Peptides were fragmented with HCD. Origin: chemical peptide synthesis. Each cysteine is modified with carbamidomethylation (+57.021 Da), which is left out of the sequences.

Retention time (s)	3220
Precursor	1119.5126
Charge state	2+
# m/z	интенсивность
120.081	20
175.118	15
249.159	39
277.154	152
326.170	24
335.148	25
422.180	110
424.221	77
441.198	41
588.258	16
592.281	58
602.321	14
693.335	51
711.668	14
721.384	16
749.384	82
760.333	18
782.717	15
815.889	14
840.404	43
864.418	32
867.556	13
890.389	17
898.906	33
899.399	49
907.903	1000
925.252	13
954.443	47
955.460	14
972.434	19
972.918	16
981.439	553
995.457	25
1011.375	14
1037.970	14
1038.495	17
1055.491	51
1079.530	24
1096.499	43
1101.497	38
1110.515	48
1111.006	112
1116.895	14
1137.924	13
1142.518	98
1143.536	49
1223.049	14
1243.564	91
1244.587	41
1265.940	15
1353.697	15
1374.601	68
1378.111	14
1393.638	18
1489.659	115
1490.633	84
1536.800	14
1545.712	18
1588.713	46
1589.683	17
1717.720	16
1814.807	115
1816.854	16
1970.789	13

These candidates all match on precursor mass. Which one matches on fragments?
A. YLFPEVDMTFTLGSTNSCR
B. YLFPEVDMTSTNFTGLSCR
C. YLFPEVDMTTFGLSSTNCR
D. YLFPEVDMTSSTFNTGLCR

The answer is YLFPEVDMTSTNFTGLSCR, option B. The number of matched b and y ions is 20 for A, 26 for B, 18 for C and 19 for D.

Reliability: 99%
Fragment annotation: 120.081 = imm F | 175.118 = y1 | 249.159 = a2 | 277.154 = b2 | 326.170 = int. PEV | 335.148 = y2 | 422.180 = y3 | 424.221 = b3 | 441.198 = int. PEVD | 592.281 = y5 | 693.335 = y6 | 721.384 = a6 | 749.384 = b6 | 840.404 = y7 | 864.418 = b7 | 898.906 = y16-H2O(2+) | 899.399 = y16-NH3(2+) | 907.903 = y16(2+) | 954.443 = y8 | 972.434 = y17-H2O(2+) | 972.918 = y17-NH3(2+) | 981.439 = y17(2+) | 995.457 = b8 | 1037.970 = y18(2+) | 1055.491 = y9 | 1096.499 = b9 | 1110.515 = prec-H2O(2+) | 1111.006 = prec-NH3(2+) | 1142.518 = y10 | 1243.564 = y11 | 1374.601 = y12 | 1489.659 = y13 | 1545.712 = b13 | 1588.713 = y14 | 1717.720 = y15 | 1814.807 = y16 | 1816.854 = b16